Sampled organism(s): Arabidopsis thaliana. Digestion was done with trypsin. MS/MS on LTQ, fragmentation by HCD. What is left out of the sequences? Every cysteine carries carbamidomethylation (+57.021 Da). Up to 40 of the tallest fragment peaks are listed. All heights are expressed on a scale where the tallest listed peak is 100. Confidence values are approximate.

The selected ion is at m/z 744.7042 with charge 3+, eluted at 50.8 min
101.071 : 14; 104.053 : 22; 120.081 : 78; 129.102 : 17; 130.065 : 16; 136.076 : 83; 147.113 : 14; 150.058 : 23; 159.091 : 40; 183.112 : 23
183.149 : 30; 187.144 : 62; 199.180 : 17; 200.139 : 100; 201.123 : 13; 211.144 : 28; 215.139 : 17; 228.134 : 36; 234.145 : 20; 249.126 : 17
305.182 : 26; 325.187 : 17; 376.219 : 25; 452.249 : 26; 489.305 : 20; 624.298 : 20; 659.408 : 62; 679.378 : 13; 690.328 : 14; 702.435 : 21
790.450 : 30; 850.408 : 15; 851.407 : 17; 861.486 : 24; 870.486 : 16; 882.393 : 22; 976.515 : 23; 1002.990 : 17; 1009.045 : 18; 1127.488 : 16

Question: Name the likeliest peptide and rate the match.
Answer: NLPPSAVGDSGNFDAMGLLAASK 99%

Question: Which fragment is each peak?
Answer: 147.113 is y1 | 234.145 is y2 | 305.182 is y3 | 376.219 is y4 | 489.305 is y5 | 659.408 is y7 | 790.450 is y8 | 861.486 is y9 | 976.515 is y10 | 1002.990 is y21^2+ | 228.134 is b2 | 325.187 is b3 | 679.378 is b7 | 129.102 is y1-H2O | 200.139 is a2 | 183.149 is internal LP-CO | 211.144 is internal LP | 452.249 is internal PPSAV | 104.053 is Imm-M | 120.081 is Imm-F